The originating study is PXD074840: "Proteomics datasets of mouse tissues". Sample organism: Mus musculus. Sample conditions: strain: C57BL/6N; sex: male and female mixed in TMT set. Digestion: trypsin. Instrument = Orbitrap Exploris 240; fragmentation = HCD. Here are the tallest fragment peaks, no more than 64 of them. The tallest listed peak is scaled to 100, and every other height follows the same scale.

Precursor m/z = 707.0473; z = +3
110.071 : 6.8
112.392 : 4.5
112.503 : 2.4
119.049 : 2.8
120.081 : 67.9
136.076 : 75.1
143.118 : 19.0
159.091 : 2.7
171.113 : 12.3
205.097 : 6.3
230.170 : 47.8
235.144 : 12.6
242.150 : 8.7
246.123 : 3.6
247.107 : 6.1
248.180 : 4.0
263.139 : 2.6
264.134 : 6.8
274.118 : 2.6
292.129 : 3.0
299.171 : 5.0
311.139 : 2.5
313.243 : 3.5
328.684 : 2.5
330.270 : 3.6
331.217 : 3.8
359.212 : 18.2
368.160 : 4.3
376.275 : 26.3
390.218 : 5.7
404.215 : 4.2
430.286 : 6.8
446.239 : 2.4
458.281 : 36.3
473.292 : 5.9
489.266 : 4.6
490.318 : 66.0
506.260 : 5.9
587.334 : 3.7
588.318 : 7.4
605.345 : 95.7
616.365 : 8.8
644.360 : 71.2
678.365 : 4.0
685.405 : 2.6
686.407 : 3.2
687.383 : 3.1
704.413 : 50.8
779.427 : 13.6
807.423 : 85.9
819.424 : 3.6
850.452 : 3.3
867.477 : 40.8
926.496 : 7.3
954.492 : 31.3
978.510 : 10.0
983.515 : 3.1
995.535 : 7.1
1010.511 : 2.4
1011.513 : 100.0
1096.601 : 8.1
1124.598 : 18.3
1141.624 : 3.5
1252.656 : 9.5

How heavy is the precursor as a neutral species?
Neutral mass: 2118.120 Da; formula: (m/z − 1.00728) × 3.

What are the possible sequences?
[TMT6plex]-EVWYFGLQYVDNK[TMT6plex]
Estimated probability: 0.99

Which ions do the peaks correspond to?
Imm-F 120.081; Imm-Y 136.076; internal GL-CO 143.118; Imm-W 159.091; internal GL 171.113; internal FG 205.097; tag ion 230.170; internal YV-CO 235.144; internal LQ 242.150; internal YV 263.139; internal QY-CO 264.134; internal QY 292.129; internal GLQ 299.171; internal YF 311.139; a1 331.217; b1 359.212; internal YFG 368.160; y1 376.275; a2 430.286; internal FGLQ 446.239; b2 458.281; y2-NH3 473.292; y6-H2O^2 489.266; y2 490.318; y3-H2O 587.334; y3-NH3 588.318; y3 605.345; a3 616.365; b3 644.360; y4-H2O 686.407; y4-NH3 687.383; y4 704.413; a4 779.427; b4 807.423; y5-NH3 850.452; y5 867.477; a5 926.496; b5 954.492; y6-NH3 978.510; a6 983.515; y6 995.535; b6 1011.513; a7 1096.601; b7 1124.598; b8 1252.656